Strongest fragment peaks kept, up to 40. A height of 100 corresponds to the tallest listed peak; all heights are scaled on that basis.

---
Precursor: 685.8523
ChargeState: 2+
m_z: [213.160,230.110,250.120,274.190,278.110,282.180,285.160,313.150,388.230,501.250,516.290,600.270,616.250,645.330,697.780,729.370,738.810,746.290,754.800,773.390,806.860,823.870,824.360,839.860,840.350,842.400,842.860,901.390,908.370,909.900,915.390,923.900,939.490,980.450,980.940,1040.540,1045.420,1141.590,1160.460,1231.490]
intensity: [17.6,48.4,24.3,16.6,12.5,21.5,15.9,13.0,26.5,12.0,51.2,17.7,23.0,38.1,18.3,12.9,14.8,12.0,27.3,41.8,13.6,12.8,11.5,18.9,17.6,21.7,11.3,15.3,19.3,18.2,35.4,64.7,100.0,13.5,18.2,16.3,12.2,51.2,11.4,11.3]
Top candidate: TQTTPLVEYYR, confident
Modified residues: none
Chemical formula: C62H95N15O20
Precursor error: +1.7 ppm
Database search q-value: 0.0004
Taxon: Rattus norvegicus
Assigned peaks:
m/z 501.250: y3
m/z 729.370: y5
m/z 939.490: y7
m/z 1040.540: y8
m/z 1141.590: y9
m/z 230.110: b2
m/z 313.150: b3-H2O

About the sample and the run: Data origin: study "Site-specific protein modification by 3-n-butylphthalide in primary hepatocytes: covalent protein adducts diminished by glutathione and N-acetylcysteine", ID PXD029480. The sample material stems from Rattus norvegicus. Cleavage enzyme: trypsin. Instrument | Q Exactive HF-X.